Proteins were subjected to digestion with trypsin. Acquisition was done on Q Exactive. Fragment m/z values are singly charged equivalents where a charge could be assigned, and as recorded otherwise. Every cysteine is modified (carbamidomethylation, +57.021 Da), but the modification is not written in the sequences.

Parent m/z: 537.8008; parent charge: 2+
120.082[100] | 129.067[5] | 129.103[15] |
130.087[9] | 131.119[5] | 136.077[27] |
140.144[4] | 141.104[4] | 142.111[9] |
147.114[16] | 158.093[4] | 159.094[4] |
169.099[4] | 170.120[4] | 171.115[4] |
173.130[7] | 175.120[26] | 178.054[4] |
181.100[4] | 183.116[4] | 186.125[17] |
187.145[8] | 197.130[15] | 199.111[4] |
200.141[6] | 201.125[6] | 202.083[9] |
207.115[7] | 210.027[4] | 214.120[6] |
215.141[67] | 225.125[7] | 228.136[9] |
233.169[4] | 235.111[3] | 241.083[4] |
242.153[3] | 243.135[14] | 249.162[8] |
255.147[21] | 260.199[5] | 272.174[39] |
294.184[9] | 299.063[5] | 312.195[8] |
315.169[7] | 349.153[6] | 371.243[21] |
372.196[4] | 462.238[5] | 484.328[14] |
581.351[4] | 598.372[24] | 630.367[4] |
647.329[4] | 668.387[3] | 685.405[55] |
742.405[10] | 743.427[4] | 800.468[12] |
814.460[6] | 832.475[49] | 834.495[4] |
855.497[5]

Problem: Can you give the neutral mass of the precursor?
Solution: 1073.587 Da = 2 × (m/z − 1.00728).

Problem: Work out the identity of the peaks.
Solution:
- F immonium, 120.082
- y1-NH3, 158.093
- y1, 175.120
- internal-VP, 197.130
- internal-NI-CO, 200.141
- internal-SN, 202.083
- internal-FS-CO, 207.115
- a2, 215.141
- b2-H2O, 225.125
- internal-NI, 228.136
- internal-FS, 235.111
- b2, 243.135
- y2-NH3, 255.147
- y2, 272.174
- internal-SNI, 315.169
- internal-FSN, 349.153
- y3, 371.243
- b3-H2O, 372.196
- internal-LFSN, 462.238
- y4, 484.328
- y5, 598.372
- y6, 685.405
- y7-H2O, 814.460
- y7, 832.475

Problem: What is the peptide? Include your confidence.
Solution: ELFSNIVPR
Confidence: 99%

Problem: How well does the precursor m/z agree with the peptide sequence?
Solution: Calculated m/z 537.8007 implies an error of +0.1 ppm.

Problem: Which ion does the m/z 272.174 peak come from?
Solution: You are looking at y2 at m/z 272.174, which corresponds to the last 2 residues (PR), charge 1+.